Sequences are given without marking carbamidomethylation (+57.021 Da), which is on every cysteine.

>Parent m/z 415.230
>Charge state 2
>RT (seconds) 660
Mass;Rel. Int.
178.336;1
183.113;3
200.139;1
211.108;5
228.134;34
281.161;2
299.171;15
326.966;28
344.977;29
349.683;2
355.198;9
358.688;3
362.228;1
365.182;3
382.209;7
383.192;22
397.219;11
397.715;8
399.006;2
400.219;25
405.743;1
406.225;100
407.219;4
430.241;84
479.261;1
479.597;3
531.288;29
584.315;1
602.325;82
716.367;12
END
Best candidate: INATPSAR (secure, 99%)
Intensity explained: 80%; Cleavages seen: 4 of 7; Precursor neutral mass: 828.445 Da; Stretches of unproven order: P5-R8
Explained peaks:
a2 200.14
b2-NH3 211.11
b2 228.13
b3-H2O 281.16
b3 299.17
y7-H2O(2+) 349.68
y7(2+) 358.69
b4-H2O 382.21
b4-NH3 383.19
b4 400.22
parent-H2O(2+) 406.23
y4 430.24
b5-H2O 479.26
y5 531.29
y6 602.33
y7 716.37

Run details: The sample comes from Staphylococcus aureus. Conditions of this sample: strain: USA300 JE2; material: cells; medium: tryptic soy agar with 100 mM MgCl2; time: 24 h growth; extract: streptavidin enrichment of probe-labelled proteins. The proteins underwent trypsin digestion. Fragmentation was carried out by CID, with LTQ Orbitrap as the instrument.